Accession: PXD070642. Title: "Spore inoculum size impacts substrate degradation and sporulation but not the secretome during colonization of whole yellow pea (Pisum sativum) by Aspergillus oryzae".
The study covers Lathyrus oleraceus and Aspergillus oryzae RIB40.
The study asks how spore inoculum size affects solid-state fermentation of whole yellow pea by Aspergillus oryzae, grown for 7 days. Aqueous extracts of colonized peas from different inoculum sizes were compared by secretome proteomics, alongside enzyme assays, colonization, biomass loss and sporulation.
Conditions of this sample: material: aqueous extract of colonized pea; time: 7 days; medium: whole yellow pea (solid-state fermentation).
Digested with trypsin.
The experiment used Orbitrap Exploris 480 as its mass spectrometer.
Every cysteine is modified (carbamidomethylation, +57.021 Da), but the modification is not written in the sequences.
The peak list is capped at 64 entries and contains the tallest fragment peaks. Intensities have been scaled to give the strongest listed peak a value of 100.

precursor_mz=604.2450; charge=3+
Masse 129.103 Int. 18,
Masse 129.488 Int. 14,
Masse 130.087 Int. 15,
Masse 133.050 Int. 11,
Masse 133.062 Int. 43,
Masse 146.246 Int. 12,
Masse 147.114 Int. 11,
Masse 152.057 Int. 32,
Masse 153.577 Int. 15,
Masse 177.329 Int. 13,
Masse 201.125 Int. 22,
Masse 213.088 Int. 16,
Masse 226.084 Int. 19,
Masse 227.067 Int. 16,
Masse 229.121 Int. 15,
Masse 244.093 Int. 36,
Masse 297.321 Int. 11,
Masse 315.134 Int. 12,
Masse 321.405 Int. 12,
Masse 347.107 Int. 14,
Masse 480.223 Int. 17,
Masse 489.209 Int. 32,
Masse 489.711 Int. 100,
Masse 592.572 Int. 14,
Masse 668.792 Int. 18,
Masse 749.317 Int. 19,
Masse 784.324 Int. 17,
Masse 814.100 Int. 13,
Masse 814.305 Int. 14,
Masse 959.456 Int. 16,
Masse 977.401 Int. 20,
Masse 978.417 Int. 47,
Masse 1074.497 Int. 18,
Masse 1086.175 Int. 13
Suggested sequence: DQACDFN[Deamidated]GSGHTQSASK - probable
Chemical formula: C71H107N23O31S
Error: -5.1 ppm
Matched intensity: 30%
Bond coverage: 6 of 16
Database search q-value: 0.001
Taxon: Aspergillus oryzae
Observed mass: 1809.713 Da
Residues whose order the peaks leave open: D1-Q2, D5-F6, G8-S16
Matched peaks: 129.103 y1-H2O | 130.087 y1-NH3 | 147.114 y1 | 226.084 b2-H2O | 227.067 b2-NH3 | 244.093 b2 | 315.134 b3 | 480.223 y10 2+ | 668.792 y13 2+ | 784.324 y15 2+ | 959.456 y10 | 1074.497 y11